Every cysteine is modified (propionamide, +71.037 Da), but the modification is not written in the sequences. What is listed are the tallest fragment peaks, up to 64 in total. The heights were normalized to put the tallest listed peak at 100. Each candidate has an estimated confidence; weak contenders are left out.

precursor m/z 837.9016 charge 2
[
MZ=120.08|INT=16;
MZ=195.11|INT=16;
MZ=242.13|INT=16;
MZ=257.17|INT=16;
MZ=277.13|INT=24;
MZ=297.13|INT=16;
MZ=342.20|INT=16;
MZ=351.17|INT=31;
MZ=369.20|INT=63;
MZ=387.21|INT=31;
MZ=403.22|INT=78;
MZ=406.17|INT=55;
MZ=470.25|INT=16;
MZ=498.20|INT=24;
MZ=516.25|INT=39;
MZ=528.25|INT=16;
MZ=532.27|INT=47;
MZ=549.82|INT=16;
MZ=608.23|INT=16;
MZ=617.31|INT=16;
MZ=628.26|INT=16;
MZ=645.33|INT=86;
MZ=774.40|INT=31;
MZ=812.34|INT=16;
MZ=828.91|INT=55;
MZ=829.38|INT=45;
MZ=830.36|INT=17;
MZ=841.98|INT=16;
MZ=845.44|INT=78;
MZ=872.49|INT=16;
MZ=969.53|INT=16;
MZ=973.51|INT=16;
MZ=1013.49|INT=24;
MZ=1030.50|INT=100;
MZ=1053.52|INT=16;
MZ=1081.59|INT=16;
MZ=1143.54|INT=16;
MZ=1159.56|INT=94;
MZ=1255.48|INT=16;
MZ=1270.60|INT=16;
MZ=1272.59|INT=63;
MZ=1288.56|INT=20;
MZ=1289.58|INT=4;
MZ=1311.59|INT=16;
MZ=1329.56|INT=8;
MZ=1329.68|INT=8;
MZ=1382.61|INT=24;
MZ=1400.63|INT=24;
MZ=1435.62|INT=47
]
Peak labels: 120.08 [immonium F], 387.21 [b3], 516.25 [b4], 532.27 [y5], 628.26 [b5-NH3], 774.40 [y7], 829.38 [precursor-NH3++], 830.36 [b7], 845.44 [y8], 973.51 [y9], 1013.49 [y10-NH3], 1030.50 [y10], 1143.54 [b10], 1159.56 [y11], 1270.60 [y12-H2O], 1272.59 [b11], 1311.59 [b12-H2O], 1382.61 [b13-H2O], 1400.63 [b13]
Peptide candidates:
- (pyro)-QKFEEGQAELEGAQK, probability 98%
PTMs: cyclisation to pyroglutamate on the N-terminus
Calculated mass: 1673.7897 Da
Precursor error: -0.6 ppm
Backbone bonds with an ion: 9 of 14
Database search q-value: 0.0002
Order not fixed by the main ion series: Q1-F3, E9-L10, G12-A13, Q14-K15

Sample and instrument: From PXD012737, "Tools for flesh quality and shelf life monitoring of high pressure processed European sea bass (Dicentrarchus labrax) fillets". The sample analysed here came from Dicentrarchus labrax. Conditions of this sample: run type: pooled QC. Proteins were subjected to digestion with trypsin. Acquisition instrument: TripleTOF 5600.